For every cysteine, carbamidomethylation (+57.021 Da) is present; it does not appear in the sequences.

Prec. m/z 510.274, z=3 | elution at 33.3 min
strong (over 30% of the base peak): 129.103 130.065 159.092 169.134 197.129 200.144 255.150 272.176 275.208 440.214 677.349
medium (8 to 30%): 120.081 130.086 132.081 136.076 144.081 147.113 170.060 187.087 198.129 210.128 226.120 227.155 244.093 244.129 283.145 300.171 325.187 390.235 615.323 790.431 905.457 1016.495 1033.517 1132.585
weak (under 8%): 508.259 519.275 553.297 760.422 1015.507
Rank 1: WLPVQDLGTEDKK (very strong)
Monoisotopic mass: 1527.7933 Da
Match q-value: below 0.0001
From protein: Signal peptidase complex subunit 1 (Spcs1, Q9D958)
Location: 136-148
Taxon: Mus musculus
Precursor neutral mass: 1527.800 Da
Order not fixed by the main ion series: W1-L2, G8-T9
Peak assignments:
mz,ion
169.134,internal PV-28
272.176,a(2)
159.092,immonium W
129.103,y(1)-18
197.129,internal PV
440.214,internal PVQD
677.349,y(6)
275.208,y(2)
615.323,y(11)^2
1033.517,y(9)
1016.495,y(9)-17
147.113,y(1)
325.187,internal PVQ
905.457,y(8)
300.171,b(2)
790.431,y(7)
244.093,internal QD
390.235,y(3)
244.129,internal DK
130.086,y(1)-17
1132.585,y(10)
1015.507,y(9)-18
508.259,y(9)-18^2
553.297,internal PVQDL
519.275,y(4)

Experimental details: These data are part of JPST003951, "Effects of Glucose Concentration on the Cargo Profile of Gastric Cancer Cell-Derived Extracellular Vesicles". The sample is from Mus musculus. Sample conditions: strain: GAN-KP gastric cancer cells; material: extracellular vesicles from conditioned medium. For digestion, trypsin was used. Instrument = Q Exactive.